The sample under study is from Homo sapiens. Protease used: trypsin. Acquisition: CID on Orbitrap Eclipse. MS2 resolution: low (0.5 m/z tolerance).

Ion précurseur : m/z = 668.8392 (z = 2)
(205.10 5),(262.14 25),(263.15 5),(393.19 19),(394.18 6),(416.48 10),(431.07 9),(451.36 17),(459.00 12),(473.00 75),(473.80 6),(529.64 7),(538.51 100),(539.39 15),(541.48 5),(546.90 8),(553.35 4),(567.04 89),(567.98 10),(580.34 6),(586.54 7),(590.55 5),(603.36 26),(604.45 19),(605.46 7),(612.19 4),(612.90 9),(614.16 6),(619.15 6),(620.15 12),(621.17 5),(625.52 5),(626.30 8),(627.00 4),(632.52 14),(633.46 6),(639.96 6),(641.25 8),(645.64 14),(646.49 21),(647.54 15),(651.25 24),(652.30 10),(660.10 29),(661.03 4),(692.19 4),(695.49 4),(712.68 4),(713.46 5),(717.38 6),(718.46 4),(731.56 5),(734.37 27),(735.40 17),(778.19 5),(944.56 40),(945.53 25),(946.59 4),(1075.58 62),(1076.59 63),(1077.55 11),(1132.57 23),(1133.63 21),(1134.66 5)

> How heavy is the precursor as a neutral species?
Neutral mass = 2 × (m/z − 1.00728) = 1335.664 Da.

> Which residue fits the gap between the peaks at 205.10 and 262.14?
It works out to 57.04, which fits glycine (G) (residue mass 57.02).

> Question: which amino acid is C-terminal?
Tryptophan, W.

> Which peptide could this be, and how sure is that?
[+304.2071]-WENPLMGW
Match probability: 0.98

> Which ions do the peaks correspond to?
b6 at 1075.58 | b5 at 944.56 | precursor-H2O++ at 660.10 | b3 at 734.37 | y5 at 603.36 | b5 isotope at 945.53 | y2 at 262.14 | b7 at 1132.57 | y3 at 393.19 | b3 isotope at 735.40 | y3 isotope at 394.18 | y1 at 205.10

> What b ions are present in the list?
b3, b5, b6 and b7.

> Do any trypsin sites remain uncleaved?
Missed sites: 0.

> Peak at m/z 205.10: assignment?
Peak at m/z 205.10, assigned y1: the last residue (W), charge 1+.